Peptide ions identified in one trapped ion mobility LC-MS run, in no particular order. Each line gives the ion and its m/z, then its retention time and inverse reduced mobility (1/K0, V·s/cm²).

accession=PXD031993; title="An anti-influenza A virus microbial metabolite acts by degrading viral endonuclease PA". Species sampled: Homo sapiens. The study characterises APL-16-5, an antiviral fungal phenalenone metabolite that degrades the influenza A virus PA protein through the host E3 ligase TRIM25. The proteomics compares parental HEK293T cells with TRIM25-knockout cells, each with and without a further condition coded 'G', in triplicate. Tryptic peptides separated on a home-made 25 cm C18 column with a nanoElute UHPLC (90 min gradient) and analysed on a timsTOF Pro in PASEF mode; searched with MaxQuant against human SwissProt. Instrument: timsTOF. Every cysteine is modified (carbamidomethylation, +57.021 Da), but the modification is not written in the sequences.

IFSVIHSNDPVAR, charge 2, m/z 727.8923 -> 1/K0 1.032, RT 34.7 min
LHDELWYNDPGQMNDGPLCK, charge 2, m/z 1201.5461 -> 1/K0 1.281, RT 51.7 min
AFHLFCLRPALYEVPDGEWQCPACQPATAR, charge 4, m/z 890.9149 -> 1/K0 0.899, RT 72.3 min
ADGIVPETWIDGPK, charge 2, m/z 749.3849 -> 1/K0 0.995, RT 60.9 min
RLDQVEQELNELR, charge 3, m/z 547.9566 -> 1/K0 0.840, RT 50.2 min
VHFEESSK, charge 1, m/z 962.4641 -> 1/K0 1.118, RT 7.5 min
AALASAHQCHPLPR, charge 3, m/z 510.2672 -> 1/K0 0.881, RT 10.0 min
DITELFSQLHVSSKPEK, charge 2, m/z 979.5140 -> 1/K0 1.273, RT 64.1 min
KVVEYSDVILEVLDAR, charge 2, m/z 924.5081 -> 1/K0 1.153, RT 80.3 min
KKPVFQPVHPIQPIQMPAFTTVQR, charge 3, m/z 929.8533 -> 1/K0 1.029, RT 55.2 min
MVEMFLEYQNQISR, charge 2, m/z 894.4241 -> 1/K0 1.118, RT 65.6 min
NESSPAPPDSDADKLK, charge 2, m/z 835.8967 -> 1/K0 1.087, RT 14.3 min
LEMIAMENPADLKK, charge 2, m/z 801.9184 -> 1/K0 1.094, RT 46.6 min
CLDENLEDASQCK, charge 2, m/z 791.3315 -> 1/K0 1.042, RT 24.4 min
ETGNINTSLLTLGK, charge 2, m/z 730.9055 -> 1/K0 1.018, RT 54.0 min
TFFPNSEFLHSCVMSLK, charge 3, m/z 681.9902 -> 1/K0 0.863, RT 69.3 min
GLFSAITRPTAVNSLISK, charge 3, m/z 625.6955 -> 1/K0 0.860, RT 64.3 min
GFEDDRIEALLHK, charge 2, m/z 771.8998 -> 1/K0 1.084, RT 47.5 min
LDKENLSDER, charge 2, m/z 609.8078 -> 1/K0 0.932, RT 8.6 min
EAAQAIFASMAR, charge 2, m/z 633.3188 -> 1/K0 0.933, RT 52.3 min
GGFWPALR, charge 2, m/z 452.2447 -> 1/K0 0.787, RT 56.6 min
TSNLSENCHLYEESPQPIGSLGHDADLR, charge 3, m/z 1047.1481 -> 1/K0 1.074, RT 44.4 min
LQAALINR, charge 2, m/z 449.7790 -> 1/K0 0.815, RT 22.8 min
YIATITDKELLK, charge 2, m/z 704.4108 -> 1/K0 1.044, RT 40.4 min
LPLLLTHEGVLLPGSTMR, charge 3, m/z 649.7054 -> 1/K0 0.843, RT 72.1 min
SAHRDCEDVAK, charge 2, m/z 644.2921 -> 1/K0 0.921, RT 4.6 min
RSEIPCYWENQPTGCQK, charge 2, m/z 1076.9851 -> 1/K0 1.178, RT 33.7 min
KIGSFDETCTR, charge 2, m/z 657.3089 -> 1/K0 0.949, RT 14.8 min
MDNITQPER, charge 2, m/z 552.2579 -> 1/K0 0.867, RT 13.9 min
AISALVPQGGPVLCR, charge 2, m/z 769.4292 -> 1/K0 1.039, RT 54.2 min
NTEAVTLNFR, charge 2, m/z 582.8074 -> 1/K0 0.911, RT 39.5 min
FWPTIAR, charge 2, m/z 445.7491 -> 1/K0 0.802, RT 48.4 min
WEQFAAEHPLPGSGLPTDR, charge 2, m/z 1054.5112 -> 1/K0 1.230, RT 48.9 min
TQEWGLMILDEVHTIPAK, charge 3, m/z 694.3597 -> 1/K0 0.977, RT 79.0 min
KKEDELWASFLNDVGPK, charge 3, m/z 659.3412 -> 1/K0 0.922, RT 66.9 min
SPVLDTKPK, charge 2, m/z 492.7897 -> 1/K0 0.853, RT 9.3 min
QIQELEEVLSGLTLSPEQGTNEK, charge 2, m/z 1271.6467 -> 1/K0 1.331, RT 83.3 min
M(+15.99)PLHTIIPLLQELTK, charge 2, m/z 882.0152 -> 1/K0 1.132, RT 80.0 min
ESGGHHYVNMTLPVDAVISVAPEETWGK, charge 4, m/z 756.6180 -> 1/K0 0.900, RT 72.6 min
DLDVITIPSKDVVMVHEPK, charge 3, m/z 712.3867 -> 1/K0 0.966, RT 58.2 min
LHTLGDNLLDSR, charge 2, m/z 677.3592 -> 1/K0 0.989, RT 38.0 min
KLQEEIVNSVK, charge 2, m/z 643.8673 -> 1/K0 1.001, RT 23.2 min
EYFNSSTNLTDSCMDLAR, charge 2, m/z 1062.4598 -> 1/K0 1.207, RT 52.2 min
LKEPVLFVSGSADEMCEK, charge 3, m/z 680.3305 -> 1/K0 0.890, RT 48.9 min